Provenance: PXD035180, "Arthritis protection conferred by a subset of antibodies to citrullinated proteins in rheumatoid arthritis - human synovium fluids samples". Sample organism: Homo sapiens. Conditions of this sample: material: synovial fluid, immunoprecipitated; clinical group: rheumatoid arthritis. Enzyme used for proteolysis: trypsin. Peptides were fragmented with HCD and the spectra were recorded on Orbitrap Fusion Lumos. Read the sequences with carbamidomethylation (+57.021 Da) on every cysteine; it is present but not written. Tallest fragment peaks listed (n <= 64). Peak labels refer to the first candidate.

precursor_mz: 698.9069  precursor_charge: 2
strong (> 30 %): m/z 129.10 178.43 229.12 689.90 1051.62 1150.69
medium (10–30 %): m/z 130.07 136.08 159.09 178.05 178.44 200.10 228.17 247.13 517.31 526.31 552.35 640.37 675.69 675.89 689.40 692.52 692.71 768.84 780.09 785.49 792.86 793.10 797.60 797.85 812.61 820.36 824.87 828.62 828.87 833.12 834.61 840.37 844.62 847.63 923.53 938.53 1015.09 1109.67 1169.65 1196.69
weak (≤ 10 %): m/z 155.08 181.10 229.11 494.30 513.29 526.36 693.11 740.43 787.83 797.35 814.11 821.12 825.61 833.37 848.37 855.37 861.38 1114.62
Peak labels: 247.13 is y2 +EV | 1169.65 is y11 | 228.17 is b2 +KV | 552.35 is b5 +PQV | 740.43 is b7 +ST | 938.53 is b9 +PT | 1051.62 is b10 +L | 526.31 is b10^2+ | 1150.69 is b11 +V | 640.37 is b12^2+ +E | 229.12 is y2-H2O | 517.31 is b10-H2O^2+ | 689.90 is precursor-H2O^2+
Candidate sequences:
- KVPQVSTPTLVEV - 0.99
Modifications: none; Molecular formula: C63H109N15O20; Calculated mass: 1395.7973 Da; Intensity explained: 34%; Bond coverage: 7 of 12; Residues the ladder does not order: K1-V2, P3-V5, S6-T7, P8-T9